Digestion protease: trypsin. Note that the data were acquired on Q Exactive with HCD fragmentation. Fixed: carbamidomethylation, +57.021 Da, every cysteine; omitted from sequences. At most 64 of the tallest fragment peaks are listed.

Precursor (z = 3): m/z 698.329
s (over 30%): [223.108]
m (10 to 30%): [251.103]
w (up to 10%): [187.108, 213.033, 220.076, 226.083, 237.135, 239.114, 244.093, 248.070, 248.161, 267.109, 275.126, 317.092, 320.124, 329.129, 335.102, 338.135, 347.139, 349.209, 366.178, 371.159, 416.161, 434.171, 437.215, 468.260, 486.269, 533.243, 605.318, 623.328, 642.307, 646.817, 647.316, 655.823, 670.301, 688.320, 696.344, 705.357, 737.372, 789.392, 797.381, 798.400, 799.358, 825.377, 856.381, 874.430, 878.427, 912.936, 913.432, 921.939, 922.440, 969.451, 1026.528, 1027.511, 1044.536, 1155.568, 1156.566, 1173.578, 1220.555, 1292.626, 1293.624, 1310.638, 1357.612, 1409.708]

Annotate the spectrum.
  248.161 y2
  349.209 y3
  486.269 y4
  623.328 y5
  737.372 y6
  874.430 y7
  1044.536 y9
  1173.578 y10
  1310.638 y11
  655.823 y11++
  1409.708 y12
  705.357 y12++
  798.400 y14++
  878.427 y15++
  921.939 y16++
  251.103 b2
  338.135 b3
  468.260 y4-H2O
  605.318 y5-H2O
  1026.528 y9-H2O
  1027.511 y9-NH3
  1155.568 y10-H2O
  1292.626 y11-H2O
  646.817 y11-H2O++
  647.316 y11-NH3++
  912.936 y16-H2O++
  913.432 y16-NH3++
  320.124 b3-H2O
  223.108 a2
  187.108 int SV
  220.076 int SC-CO
  237.135 int VH
  239.114 int HT
  248.070 int SC
  267.109 int HE
  275.126 int HH
  317.092 int SCS-H2O
  329.129 int CSV-H2O
  335.102 int SCS
  347.139 int CSV
  366.178 int VHE
  434.171 int SCSV
  437.215 int HEGL
  922.440 y16++ isotope
  1156.566 y10-H2O isotope
  1293.624 y11-H2O isotope

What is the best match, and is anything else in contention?
SYSCSVVHEGLHNHHTTK
Match confidence: high

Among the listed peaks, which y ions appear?
y2, y3, y4, y5, y6, y7, y9, y10, y11, y12, y14, y15 and y16.

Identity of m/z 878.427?
m/z: 878.427 | Ion: y15++ | Description: the last 15 residues (CSVVHEGLHNHHTTK), charge 2+